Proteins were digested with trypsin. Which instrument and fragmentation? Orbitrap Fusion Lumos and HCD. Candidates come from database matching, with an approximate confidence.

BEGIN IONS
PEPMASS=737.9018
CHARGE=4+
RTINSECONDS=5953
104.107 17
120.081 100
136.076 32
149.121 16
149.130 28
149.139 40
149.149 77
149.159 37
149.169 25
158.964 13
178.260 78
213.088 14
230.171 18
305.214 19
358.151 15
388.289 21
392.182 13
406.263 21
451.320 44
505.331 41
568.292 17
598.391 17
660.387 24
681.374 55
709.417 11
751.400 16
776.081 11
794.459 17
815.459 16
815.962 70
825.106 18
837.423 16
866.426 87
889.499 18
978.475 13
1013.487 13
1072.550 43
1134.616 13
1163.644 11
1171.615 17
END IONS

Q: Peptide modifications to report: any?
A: Yes, it is modified: carbamidomethylation on C15, a TMTpro tag on K16 and a TMTpro tag on K19.

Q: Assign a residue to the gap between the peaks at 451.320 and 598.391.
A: Measured gap 147.071 versus residue mass 147.068: a match to phenylalanine (F).

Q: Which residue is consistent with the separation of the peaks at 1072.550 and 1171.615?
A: That is a gap of 99.065, so it matches valine (V) (residue mass 99.068).

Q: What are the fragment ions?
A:
120.081	imm(F)
136.076	imm(Y)
213.088	PD internal
305.214	whole tag
358.151	b3
392.182	LYD internal
451.320	y1
568.292	b5
598.391	y2
660.387	y5²⁺
681.374	b6
709.417	y3-H2O
794.459	b7
815.962	y8²⁺
889.499	y9²⁺
1072.550	b9
1134.616	y13²⁺
1171.615	b10

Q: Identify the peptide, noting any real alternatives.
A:
  HGYPLILYDVFPDVC[Carbamidomethyl]K[TMTpro]EFK[TMTpro] [99%]

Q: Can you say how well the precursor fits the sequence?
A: Referenced to the computed m/z of 737.9024, the error is -0.8 ppm.

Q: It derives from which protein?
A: 3-hydroxyisobutyrate dehydrogenase, mitochondrial (Hibadh, Q99L13), residues 60 to 78.